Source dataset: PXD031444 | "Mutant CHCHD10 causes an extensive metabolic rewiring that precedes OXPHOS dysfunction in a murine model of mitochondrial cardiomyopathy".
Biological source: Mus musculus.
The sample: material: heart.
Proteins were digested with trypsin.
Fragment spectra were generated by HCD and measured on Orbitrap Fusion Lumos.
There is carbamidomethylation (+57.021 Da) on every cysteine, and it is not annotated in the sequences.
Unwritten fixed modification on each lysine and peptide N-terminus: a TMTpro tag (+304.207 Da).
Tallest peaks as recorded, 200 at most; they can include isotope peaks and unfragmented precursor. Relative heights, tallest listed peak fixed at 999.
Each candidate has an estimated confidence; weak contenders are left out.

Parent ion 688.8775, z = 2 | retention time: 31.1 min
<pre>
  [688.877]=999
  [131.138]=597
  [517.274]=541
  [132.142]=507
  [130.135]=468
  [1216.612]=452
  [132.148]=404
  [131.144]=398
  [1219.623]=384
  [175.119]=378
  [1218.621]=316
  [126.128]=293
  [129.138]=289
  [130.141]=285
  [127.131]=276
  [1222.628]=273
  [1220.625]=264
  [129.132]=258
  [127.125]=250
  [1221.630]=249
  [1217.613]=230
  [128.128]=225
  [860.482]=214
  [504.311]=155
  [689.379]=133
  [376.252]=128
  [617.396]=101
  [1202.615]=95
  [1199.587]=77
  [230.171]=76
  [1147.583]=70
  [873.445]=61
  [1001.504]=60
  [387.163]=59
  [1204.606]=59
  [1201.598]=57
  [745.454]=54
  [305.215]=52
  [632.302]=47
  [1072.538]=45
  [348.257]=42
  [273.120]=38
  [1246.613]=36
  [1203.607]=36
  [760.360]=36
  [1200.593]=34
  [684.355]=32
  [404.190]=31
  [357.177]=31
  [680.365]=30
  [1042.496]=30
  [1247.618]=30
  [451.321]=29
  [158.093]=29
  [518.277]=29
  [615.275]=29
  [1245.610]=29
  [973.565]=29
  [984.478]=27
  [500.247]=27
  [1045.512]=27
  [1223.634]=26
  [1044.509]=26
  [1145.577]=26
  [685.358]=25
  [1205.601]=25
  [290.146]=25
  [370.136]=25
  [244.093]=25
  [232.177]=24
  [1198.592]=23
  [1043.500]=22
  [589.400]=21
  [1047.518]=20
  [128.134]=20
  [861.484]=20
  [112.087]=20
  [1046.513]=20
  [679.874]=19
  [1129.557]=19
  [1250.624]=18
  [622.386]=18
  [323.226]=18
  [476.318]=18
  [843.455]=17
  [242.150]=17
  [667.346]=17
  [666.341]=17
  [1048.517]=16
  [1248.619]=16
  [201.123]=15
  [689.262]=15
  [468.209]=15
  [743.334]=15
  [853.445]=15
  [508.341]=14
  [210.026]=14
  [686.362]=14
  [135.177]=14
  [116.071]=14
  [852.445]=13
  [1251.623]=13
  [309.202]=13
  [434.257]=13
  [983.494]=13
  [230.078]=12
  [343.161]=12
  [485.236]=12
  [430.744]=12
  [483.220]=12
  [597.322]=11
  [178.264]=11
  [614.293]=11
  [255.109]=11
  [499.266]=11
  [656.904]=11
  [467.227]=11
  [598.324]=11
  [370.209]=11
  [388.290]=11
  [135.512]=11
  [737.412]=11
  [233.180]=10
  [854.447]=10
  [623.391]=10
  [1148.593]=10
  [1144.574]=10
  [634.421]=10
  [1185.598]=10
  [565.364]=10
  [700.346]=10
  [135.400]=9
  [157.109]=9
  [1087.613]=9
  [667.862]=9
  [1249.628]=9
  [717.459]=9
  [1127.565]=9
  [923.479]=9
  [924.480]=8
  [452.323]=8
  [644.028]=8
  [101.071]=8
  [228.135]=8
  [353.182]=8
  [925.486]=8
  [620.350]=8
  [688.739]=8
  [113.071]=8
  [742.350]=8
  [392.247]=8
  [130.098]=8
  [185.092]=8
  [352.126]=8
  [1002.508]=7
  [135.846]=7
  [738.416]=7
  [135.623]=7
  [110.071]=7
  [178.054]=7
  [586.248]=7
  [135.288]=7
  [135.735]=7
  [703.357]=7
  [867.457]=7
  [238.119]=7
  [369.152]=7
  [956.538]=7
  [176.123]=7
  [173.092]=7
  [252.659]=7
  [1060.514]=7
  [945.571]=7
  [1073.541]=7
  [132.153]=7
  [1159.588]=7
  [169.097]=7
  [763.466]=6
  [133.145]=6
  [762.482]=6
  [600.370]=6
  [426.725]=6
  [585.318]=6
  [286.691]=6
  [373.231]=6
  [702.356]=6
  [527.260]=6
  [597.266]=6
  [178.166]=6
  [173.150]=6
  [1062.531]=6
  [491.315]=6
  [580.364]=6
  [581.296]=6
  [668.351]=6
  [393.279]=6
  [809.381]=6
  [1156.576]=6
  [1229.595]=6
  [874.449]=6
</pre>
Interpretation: AQLQDLNDR (prob. 99%)
Monoisotopic mass: 1375.7380 Da
Mass error: +1.8 ppm
Bond coverage: 8 of 8
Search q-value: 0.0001
Protein's organism: Mus musculus
Stretches of unproven order: none
Labelled peaks:
imm(Q): 101.071
imm(R-17): 112.087
reporter ion: 126.128
reporter ion: 127.125
reporter ion: 127.131
reporter ion: 128.128
reporter ion: 128.134
reporter ion: 129.132
reporter ion: 129.138
reporter ion: 130.135
reporter ion: 130.141
reporter ion: 131.138
reporter ion: 131.144
reporter ion: 132.142
reporter ion: 132.148
reporter ion: 132.153
reporter ion: 133.145
y1-18: 157.109
y1-17: 158.093
y1: 175.119
y1+i: 176.123
int. LN: 228.135
int. ND: 230.078
int. QL: 242.150
int. QD: 244.093
y2-17: 273.120
y2: 290.146
tag ion: 305.215
int. DLN: 343.161
a1: 348.257
int. LQD: 357.177
int. QLQ: 370.209
b1: 376.252
y3-17: 387.163
y3: 404.190
a2: 476.318
int. QLQD: 485.236
y4-18: 499.266
y4-17: 500.247
b2: 504.311
y4: 517.274
y4+i: 518.277
a3: 589.400
b3-17: 600.370
y5-18: 614.293
y5-17: 615.275
b3: 617.396
y5: 632.302
parent-18(2+): 679.874
parent-17(2+): 680.365
parent(2+): 688.877
parent(2+)+i: 689.379
a4: 717.459
y6-18: 742.350
y6-17: 743.334
b4: 745.454
y6: 760.360
b5-17: 843.455
b5: 860.482
b5+i: 861.484
y7: 873.445
y7+i: 874.449
a6: 945.571
b6-17: 956.538
b6: 973.565
y8-18: 983.494
y8-17: 984.478
y8: 1001.504
y8+i: 1002.508
b7: 1087.613